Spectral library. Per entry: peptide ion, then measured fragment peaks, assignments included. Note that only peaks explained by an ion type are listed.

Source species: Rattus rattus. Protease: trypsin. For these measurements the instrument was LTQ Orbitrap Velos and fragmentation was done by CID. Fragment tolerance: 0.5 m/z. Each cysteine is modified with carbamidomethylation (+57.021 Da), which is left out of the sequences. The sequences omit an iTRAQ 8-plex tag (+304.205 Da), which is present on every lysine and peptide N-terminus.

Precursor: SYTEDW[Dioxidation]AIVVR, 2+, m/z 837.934
373.3 9 y3
392.3 19 b1
527.3 8 a2
537.3 11 b2-H2O
555.3 13 b2
557.5 7 y5
638.5 9 b3-H2O
758.5 54 y6-NH3
759.5 17 y6-NH3 isotope
775.5 100 y6
776.6 31 y6 isotope
785.5 20 b4
786.5 7 b4 isotope
890.6 29 y7
891.5 9 y7 isotope
900.5 72 b5
901.5 21 b5 isotope
1019.5 26 y8
1020.6 14 y8 isotope
1118.4 8 b6
1120.6 47 y9
1121.7 23 y9 isotope
1189.6 19 b7
1190.6 8 b7 isotope
1283.7 51 y10
1302.6 18 b8
1303.6 11 b8 isotope
1401.7 11 b9
1402.7 7 b9 isotope
1500.8 10 b10
1501.8 6 b10 isotope
Chance of being right: 90%

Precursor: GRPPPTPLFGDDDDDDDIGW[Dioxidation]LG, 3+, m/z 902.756
259.6 14 b2++
389.3 11 y3-H2O
464.3 7 y4
504.4 6 b7++
518.4 8 b2
561.2 11 b8++
634.6 19 b9++
692.4 8 y6
1008.3 9 b16++
1056.6 7 b17-H2O++
1065.8 29 b17++
1122.5 94 b18++
1150.8 20 b19++
1260.0 100 b20++
1439.8 8 b11
1440.7 7 b11 isotope
1796.9 7 y16
Chance of being right: 90%

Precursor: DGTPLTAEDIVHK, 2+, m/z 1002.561
420.3 92 b1
451.3 62 y1
560.3 46 b3-H2O
578.3 65 b3
588.4 53 y2
687.5 30 y3
788.6 23 b5
800.6 63 y4
801.6 20 y4 isotope
960.7 37 b7
1115.7 29 y7
1116.8 24 y7 isotope
1204.6 57 b9
1205.6 36 b9 isotope
1216.8 29 y8
1217.8 19 y8 isotope
1317.7 27 b10
1398.7 26 b11-H2O
1399.7 21 b11-H2O isotope
1416.8 42 b11
1417.8 36 b11 isotope
1426.8 100 y10
1427.8 75 y10 isotope
1553.8 35 b12
1554.8 20 b12 isotope
1584.9 76 y12
1585.9 53 y12 isotope
Chance of being right: 99%

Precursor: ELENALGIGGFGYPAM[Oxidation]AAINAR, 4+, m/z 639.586
360.3 9 y3
431.3 33 b5++
434.2 6 b1
465.7 19 y9++
473.3 13 y4
516.4 30 b7++
544.3 13 y5
545.2 4 y5 isotope
547.4 15 b2
572.9 57 b8++
575.9 30 y11++
601.4 61 b9++
615.5 8 y6
676.6 5 b3
678.1 90 y13++
703.3 17 b11++
706.6 100 y14++
732.1 15 b12++
762.8 22 y15++
790.5 7 b4
791.7 66 y16++
843.5 3 b5-H2O
848.1 9 y17++
861.5 31 b5
862.6 8 b5 isotope
930.6 26 y9
931.7 10 y9 isotope
974.6 19 b6
975.7 4 b6 isotope
1031.6 47 b7
1032.7 21 b7 isotope
1258.7 4 b10
Chance of being right: 90%
Not ruled out: ELENALGIGGFGYP[Oxidation]AMAAINAR (prob. 5%)